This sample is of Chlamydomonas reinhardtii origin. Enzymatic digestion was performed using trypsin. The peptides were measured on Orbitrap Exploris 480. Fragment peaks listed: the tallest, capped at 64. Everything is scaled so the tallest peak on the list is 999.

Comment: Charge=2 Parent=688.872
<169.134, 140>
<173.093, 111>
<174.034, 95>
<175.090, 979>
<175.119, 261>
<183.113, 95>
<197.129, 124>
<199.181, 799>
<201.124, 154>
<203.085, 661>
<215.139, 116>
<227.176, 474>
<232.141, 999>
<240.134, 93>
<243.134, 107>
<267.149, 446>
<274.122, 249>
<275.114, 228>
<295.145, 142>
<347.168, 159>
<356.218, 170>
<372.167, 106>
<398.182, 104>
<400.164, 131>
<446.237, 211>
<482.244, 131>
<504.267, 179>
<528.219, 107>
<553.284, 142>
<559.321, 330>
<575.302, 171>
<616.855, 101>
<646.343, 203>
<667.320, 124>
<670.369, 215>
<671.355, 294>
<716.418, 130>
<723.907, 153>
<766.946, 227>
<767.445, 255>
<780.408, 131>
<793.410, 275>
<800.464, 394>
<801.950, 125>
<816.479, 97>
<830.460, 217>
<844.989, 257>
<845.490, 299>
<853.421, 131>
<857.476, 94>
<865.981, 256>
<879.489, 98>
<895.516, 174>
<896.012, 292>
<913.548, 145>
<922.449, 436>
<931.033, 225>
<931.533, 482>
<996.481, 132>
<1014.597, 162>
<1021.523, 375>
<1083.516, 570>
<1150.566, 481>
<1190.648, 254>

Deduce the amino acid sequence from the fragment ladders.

Precursor m/z 688.872, charge 2+, neutral mass 1375.729 Da.

y-ion series, C-terminus onward, starting at 19.018 (water plus a proton):
y? 504.267: +485.249 = a gap, not read here
y? 575.302: +71.035 = A
y? 646.343: +71.041 = A
y? 793.410: +147.067 = F
y? 922.449: +129.039 = E
y? 1021.523: +99.074 = V
y? 1150.566: +129.043 = E
Last y -> MH+ (whole peptide): 226.17 = tentatively L/I + L/I

Start at 1.007 (a proton) and follow the b series from the N-terminus:
b2 227.176: +226.169 = tentatively L/I + L/I
b3 356.218: +129.042 = E

Sequence with mass gaps: [226.169]EVEFAA[485.249].

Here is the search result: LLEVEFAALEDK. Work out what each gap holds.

226.169: LL, 226.168 by calculation
485.249: LEDK, 485.249 by calculation
Total: 1375.723 Da calculated, 1375.729 Da from the precursor.

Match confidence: 99%
Fragment assignments: {"y4": 504.267, "y5": 575.302, "y6": 646.343, "y7": 793.410, "y8": 922.449, "y9": 1021.523, "y10": 1150.566, "b2": 227.176, "b3": 356.218, "a2": 199.181}
Likely also present: FFSSENLAGMFK, charge 2, m/z 689.33; its peaks: b2 295.145, y4 482.244, y5 553.284, y7 780.408, y9 996.481, y10 1083.516